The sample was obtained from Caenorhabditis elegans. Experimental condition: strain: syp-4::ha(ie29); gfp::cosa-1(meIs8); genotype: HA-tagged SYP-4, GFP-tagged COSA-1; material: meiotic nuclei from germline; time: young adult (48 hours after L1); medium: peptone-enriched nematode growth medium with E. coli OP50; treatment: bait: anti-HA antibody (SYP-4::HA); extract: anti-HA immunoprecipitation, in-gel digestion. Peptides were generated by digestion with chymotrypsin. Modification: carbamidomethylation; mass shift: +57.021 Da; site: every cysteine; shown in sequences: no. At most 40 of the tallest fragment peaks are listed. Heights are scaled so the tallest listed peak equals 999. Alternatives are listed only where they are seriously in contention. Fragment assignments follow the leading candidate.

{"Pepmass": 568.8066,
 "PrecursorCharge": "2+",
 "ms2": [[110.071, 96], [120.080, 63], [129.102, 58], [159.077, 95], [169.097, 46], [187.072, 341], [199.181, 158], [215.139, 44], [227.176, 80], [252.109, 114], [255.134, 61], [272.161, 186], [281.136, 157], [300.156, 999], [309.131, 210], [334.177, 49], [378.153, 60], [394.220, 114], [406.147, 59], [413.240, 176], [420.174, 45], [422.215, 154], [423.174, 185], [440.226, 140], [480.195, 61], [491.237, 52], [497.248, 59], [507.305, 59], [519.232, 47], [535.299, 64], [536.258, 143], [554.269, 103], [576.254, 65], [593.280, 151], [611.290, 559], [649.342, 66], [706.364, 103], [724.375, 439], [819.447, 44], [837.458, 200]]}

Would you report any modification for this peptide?
No reportable modification.

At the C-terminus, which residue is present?
It is leucine or isoleucine (L/I).

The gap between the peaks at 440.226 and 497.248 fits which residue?
The residue mass of glycine (G) is 57.021, which matches the gap of 57.022.

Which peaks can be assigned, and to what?
440.226 (y(4)), 497.248 (y(5)), 554.269 (y(6)), 611.290 (y(7)), 724.375 (y(8)), 837.458 (y(9)), 187.072 (b(2)), 300.156 (b(3)), 413.240 (b(4)), 422.215 (y(4)-H2O), 159.077 (a(2)), 272.161 (a(3)), 199.181 (internal II-CO), 227.176 (internal II), 252.109 (internal HN), 309.131 (internal GHN), 110.071 (immonium H)

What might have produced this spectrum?
DAIIIGGGHNGL [0.99]

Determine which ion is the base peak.
For m/z 300.156, the assignment is b(3): the first 3 residues (DAI), charge 1+.

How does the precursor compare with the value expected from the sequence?
We calculate m/z 568.8066, so the error is +0.1 ppm.

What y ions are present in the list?
y4, y5, y6, y7, y8 and y9.

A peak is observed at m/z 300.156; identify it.
m/z 300.156 corresponds to b(3), i.e. the first 3 residues (DAI), charge 1+.